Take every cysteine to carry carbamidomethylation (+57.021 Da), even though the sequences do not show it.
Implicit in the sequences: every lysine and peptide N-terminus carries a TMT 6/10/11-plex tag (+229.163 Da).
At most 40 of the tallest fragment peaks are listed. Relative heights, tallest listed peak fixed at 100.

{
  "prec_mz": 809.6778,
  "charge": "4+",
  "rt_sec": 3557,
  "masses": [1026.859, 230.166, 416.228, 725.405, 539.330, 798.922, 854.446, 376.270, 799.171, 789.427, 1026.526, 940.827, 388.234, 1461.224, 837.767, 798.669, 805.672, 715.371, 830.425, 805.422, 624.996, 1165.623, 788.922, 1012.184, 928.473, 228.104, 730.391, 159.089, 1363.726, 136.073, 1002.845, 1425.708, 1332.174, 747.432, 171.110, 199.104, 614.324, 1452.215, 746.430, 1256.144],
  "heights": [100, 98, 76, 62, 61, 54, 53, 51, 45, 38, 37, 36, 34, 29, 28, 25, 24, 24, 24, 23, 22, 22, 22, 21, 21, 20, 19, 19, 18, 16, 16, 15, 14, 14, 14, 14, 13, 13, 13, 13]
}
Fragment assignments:
230.166	whole tag
416.228	b2
725.405	y3
539.330	y2
854.446	y4
376.270	y1
789.427	y11^2 iso1
940.827	y20^3
388.234	a2
837.767	b19^3
805.672	parent-NH3^4 iso1
715.371	b5
830.425	b11^2
805.422	parent-NH3^4
624.996	b13^3
1165.623	y7
788.922	y11^2
928.473	b13-NH3^2
730.391	b9^2
159.089	Imm-W
1363.726	y9
136.073	Imm-Y
171.110	internal PT-CO
199.104	internal PT
614.324	b4
1256.144	b19^2
Leading candidate: GEPTTLNCKAEGRPTPTIEWYK
Match confidence: probable
Other contenders: n/a
Chemical formula: C136[13C]12H234N33[15N]3O42S | Precursor mass error: -15.3 ppm | Bonds covered: 11 of 21 | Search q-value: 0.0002 | Source protein: Roundabout homolog 2 (Robo2, Q7TPD3) | Protein positions: 45-66 | Neutral mass: 3234.682 Da

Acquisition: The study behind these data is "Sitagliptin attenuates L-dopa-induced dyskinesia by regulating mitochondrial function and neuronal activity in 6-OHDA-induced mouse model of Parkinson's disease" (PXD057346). The sample was taken from Mus musculus. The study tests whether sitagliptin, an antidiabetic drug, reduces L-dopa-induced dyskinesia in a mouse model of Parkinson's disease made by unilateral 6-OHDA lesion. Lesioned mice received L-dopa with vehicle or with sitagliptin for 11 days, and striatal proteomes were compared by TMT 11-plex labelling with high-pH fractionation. Enzyme used for proteolysis: trypsin. Acquisition: HCD on Orbitrap Exploris 240.